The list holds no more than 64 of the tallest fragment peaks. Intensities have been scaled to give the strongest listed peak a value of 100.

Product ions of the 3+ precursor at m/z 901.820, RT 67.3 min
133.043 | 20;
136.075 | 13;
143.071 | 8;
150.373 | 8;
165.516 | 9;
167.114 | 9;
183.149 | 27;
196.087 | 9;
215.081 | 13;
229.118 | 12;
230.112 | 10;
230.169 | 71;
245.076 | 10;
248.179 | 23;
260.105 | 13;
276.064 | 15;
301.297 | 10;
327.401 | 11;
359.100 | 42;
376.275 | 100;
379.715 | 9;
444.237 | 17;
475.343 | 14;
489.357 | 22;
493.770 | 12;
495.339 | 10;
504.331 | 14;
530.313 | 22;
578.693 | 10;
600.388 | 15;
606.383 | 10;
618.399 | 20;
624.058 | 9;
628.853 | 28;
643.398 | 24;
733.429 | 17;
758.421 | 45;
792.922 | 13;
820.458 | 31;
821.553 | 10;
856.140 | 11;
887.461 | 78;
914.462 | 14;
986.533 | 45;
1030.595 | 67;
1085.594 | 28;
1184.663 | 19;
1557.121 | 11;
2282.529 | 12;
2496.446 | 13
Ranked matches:
1. [+229.1629]-NSVIDEVVVC[+57.0215]DTIPLSDEIK[+229.1629], probability 99%
Chemical formula: C112[13C]8H201N25[15N]2O40S | Calculated mass: 2702.4454 Da | Bond coverage: 13 of 19 | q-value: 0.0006 | Precursor neutral mass: 2702.438 Da
Marked peaks:
133.043,imm C(cam)
229.118,internal ID
230.169,cleaved tag
245.076,internal DE
260.105,internal VC[+57.0215]
276.064,internal C[+57.0215]D
376.275,y(1)
489.357,y(2)
530.313,b(3)
600.388,y(3)-H2O
618.399,y(3)
643.398,b(4)
733.429,y(4)
758.421,b(5)
820.458,y(5)
887.461,b(6)
986.533,b(7)
1030.595,y(7)
1085.594,b(8)
1184.663,b(9)

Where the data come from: enzyme=trypsin.